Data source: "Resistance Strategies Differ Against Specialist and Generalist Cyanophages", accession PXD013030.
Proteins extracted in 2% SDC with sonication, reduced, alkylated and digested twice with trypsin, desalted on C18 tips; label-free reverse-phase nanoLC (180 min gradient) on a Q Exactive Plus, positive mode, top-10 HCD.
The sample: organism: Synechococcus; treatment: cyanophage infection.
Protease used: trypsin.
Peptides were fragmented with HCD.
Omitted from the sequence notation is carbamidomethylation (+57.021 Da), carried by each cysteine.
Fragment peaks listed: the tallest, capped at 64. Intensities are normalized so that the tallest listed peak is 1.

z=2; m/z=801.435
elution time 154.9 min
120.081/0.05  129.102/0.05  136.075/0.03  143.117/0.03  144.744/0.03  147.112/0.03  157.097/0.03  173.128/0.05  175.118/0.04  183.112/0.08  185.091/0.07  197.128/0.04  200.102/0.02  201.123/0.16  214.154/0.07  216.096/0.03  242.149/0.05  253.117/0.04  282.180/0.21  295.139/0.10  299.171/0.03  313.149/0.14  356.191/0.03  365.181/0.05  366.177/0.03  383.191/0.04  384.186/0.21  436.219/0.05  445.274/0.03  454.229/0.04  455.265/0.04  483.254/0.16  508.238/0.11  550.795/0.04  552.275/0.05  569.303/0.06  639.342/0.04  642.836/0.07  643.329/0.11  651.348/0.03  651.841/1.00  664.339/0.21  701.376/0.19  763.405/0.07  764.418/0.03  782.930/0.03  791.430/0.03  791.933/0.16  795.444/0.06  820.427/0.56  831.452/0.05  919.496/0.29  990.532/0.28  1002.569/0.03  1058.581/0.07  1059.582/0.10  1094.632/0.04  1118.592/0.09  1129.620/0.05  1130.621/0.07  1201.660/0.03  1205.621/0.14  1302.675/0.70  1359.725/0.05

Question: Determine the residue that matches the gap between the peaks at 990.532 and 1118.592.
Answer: With a residue mass of 128.059, glutamine (Q) matches the gap of 128.060.

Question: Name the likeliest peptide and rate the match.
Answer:
- ISVPSQAVGVRPSASF (0.99)

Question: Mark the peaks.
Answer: 120.081 immonium F, 129.102 internal VG-CO, 157.097 internal VG, 173.128 a2, 183.112 b2-H2O, 185.091 internal PS, 197.128 internal VP, 200.102 internal QA, 201.123 b2, 216.096 internal SQ, 253.117 y2, 282.180 b3-H2O, 295.139 internal PSQ-H2O, 299.171 internal QAV, 313.149 internal PSQ, 356.191 internal QAVG, 384.186 internal PSQA, 483.254 internal PSQAV, 508.238 y5, 550.795 y11-H2O++, 642.836 y13-H2O++, 643.329 y13-NH3++, 651.841 y13++, 664.339 y6, 701.376 y14++, 763.405 y7, 820.427 y8, 919.496 y9, 990.532 y10, 1094.632 b11, 1118.592 y11, 1205.621 y12, 1302.675 y13